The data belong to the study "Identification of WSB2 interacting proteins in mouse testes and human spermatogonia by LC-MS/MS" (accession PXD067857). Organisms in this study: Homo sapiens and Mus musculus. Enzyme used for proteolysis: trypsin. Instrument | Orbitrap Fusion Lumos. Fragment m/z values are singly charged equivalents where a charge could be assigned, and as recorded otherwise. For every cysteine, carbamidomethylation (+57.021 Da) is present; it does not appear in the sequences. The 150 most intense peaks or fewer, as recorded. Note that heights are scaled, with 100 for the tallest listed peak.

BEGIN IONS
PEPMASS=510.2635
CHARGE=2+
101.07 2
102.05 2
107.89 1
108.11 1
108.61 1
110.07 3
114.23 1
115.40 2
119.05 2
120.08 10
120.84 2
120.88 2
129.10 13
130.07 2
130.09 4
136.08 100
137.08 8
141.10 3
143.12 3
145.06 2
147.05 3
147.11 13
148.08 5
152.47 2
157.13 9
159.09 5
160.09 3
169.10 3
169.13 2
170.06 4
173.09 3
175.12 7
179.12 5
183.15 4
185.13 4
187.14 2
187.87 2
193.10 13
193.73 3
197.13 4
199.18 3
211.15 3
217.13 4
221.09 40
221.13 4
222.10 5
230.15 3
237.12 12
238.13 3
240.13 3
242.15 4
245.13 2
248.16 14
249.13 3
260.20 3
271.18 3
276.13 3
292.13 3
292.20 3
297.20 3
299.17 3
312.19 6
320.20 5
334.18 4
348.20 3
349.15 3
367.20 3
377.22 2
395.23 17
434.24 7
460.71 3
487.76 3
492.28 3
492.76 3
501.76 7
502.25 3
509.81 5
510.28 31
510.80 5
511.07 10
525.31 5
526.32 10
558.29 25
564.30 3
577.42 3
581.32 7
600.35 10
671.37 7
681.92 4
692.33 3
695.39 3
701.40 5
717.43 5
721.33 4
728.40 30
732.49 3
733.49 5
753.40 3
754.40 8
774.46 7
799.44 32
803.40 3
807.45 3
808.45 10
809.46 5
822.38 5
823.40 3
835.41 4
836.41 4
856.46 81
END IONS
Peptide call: YGAGIYFTK
Assignment confidence: very strong, 99%
Modifications: none | Explained intensity: 55% | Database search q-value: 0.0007 | Neutral mass: 1018.512 Da
Marked peaks: 147.11 -> y1 | 248.16 -> y2 | 395.23 -> y3 | 558.29 -> y4 | 728.40 -> y6 | 799.44 -> y7 | 856.46 -> y8 | 221.09 -> b2 | 292.13 -> b3 | 349.15 -> b4 | 129.10 -> y1-H2O | 130.09 -> y1-NH3 | 230.15 -> y2-H2O | 377.22 -> y3-H2O | 193.10 -> a2 | 501.76 -> p-NH3^2 | 221.13 -> internal-FT-CO | 242.15 -> internal-AGI | 249.13 -> internal-FT | 299.17 -> internal-GAGI | 334.18 -> internal-GIY | 120.08 -> immonium F | 136.08 -> immonium Y | 137.08 -> immonium Y isotope | 222.10 -> b2 isotope